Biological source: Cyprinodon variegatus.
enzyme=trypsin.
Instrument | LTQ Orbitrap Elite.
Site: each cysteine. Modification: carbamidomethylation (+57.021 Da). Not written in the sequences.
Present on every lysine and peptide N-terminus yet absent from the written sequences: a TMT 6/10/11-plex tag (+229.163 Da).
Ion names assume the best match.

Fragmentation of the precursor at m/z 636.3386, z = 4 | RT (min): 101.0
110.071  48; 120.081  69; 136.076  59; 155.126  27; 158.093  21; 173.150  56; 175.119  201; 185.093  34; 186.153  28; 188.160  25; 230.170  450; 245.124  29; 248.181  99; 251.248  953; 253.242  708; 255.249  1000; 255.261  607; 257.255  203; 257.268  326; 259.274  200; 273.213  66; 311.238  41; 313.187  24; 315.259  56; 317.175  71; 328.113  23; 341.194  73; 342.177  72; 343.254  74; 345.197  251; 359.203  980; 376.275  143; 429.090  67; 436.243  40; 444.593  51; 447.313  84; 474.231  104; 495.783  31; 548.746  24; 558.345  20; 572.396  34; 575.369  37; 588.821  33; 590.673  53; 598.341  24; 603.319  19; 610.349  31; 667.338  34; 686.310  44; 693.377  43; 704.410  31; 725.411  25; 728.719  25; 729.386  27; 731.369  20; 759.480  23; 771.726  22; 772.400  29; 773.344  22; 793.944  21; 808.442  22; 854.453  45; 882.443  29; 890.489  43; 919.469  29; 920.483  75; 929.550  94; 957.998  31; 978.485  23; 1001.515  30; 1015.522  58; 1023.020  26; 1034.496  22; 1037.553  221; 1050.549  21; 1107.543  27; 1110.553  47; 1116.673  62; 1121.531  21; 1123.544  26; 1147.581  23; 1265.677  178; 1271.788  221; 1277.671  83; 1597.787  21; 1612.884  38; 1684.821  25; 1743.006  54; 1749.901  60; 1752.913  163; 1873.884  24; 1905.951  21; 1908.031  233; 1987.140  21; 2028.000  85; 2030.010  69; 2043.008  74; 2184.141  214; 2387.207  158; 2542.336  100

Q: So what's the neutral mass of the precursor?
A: 2541.325 Da, found by subtracting 1.00728 from the m/z and multiplying the difference by 4.

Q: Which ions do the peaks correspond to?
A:
y1 +R 175.119
y3 +PS 359.203
y4 +D 474.231
y6 +PD 686.310
y7 +S 773.344
y9 +FK 1277.671
b1 +D 345.197
b3 +GK 759.480
b7 1265.677
b9^3 +FK 590.673
b13 2184.141
b13^3 728.719
y1-NH3 158.093
y2-NH3 245.124
y3-H2O 341.194
y3-NH3 342.177
p 2542.336
PDD internal 328.113
GKYD internal 693.377
imm(F) 120.081
imm(Y) 136.076
cleaved tag 230.170

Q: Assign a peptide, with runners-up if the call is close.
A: DGKYDLDFKSPDDPSR (prob. 0.99)